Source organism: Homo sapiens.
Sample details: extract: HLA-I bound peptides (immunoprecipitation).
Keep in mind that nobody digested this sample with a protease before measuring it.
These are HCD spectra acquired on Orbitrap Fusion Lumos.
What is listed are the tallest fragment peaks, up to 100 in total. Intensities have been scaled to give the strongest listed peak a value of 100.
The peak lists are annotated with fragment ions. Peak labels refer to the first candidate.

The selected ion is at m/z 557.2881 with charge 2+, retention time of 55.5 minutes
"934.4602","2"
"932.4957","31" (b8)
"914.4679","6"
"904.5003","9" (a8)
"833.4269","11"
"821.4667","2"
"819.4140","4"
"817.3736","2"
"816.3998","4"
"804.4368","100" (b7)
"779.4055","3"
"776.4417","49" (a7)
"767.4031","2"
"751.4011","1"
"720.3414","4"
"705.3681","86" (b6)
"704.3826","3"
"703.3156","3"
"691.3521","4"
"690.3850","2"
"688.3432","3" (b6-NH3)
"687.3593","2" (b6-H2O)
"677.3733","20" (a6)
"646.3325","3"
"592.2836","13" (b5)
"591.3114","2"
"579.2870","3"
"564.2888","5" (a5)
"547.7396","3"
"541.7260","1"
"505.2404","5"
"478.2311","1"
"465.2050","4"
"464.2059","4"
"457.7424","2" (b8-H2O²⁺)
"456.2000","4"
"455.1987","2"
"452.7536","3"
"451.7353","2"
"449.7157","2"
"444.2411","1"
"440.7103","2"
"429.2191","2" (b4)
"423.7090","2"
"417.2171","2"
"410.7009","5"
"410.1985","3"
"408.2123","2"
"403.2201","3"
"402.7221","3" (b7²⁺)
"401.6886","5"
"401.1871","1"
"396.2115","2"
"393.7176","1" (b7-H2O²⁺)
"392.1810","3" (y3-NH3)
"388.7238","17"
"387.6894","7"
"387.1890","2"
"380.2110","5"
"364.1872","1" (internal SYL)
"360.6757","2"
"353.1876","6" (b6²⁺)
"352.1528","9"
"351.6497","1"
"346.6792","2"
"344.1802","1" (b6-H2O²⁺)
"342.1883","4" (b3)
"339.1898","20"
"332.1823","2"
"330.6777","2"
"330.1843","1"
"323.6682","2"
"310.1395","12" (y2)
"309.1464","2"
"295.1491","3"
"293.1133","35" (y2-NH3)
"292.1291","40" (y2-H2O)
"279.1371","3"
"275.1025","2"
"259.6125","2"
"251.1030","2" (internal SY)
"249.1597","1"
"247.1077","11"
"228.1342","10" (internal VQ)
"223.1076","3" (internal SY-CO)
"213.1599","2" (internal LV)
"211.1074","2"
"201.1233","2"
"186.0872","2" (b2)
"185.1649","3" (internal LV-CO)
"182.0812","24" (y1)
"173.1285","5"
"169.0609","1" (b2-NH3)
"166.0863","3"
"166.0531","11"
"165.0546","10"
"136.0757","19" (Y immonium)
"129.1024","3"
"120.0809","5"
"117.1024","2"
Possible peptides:
- GQRSYLVQY (99%)
Modified residues: none
Calculated mass: 1112.5615 Da
Bond coverage: 7 of 8
Source protein: Regulator of nonsense transcripts 1 (UPF1, Q92900)
Residues: 809-817
Taxon: Homo sapiens
Precursor neutral mass: 1112.562 Da
Order taken from the database: G1-Q2